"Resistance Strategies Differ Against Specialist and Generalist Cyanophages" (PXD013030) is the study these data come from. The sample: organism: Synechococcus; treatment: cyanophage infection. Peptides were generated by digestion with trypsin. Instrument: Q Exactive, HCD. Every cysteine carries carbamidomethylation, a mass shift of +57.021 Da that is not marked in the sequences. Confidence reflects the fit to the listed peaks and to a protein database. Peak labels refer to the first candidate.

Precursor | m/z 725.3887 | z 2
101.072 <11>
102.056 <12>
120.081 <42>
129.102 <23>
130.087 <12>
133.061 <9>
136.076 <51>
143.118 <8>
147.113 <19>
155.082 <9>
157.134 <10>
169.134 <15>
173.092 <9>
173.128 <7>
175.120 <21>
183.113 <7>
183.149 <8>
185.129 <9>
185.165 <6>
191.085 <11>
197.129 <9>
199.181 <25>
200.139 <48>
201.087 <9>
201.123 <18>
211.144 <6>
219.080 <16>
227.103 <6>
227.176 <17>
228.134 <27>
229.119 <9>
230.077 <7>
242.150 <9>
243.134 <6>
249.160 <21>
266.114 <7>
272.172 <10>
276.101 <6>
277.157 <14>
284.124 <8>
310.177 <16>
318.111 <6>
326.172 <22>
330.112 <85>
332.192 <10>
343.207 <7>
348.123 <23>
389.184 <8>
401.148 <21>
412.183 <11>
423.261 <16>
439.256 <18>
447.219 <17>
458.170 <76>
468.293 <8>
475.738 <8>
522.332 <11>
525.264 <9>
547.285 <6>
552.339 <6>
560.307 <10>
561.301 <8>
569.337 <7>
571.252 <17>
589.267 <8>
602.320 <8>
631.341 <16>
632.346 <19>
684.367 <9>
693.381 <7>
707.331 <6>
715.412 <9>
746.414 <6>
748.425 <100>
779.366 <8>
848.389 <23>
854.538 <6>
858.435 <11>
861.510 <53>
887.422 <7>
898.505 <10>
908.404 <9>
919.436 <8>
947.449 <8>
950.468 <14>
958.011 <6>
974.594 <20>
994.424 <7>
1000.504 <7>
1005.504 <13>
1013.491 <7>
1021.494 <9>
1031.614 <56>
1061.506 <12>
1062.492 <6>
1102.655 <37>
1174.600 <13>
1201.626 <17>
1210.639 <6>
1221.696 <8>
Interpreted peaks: y1 (147.113), y2 (310.177), y3 (423.261), y4 (522.332), y6 (748.425), y7 (861.510), y8 (974.594), y9 (1031.614), y10 (1102.655), b2 (201.087), b3 (348.123), b6 (589.267), y1-H2O (129.102), y1-NH3 (130.087), b3-CH4SO (284.124), b3-H2O (330.112), b4-H2O (401.148), b5-CH4SO (412.183), b5-H2O (458.170), b6-CH4SO (525.264), b6-H2O (571.252), a1 (102.056), a2 (173.092), internal LP-CO (183.149), internal AM[Oxidation]-CO (191.085), internal LL-CO (199.181), internal EV-CO (201.123), internal LP (211.144), internal AM[Oxidation] (219.080), internal PE (227.103), internal LL (227.176), internal EV (229.119), internal AGL (242.150), internal LY-CO (249.160), internal M[Oxidation]AG (276.101), internal LY (277.157), internal PEV (326.172), internal M[Oxidation]AGL (389.184), internal LPEV (439.256), internal PEVLY (602.320), immonium Y (136.076)
Top candidate: EAM[Oxidation]AGLLPEVLYK (99%)
Calculated mass: 1448.7585 Da
Error: +3.0 ppm
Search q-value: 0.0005
Residues whose order the peaks leave open: E1-A2, P8-E9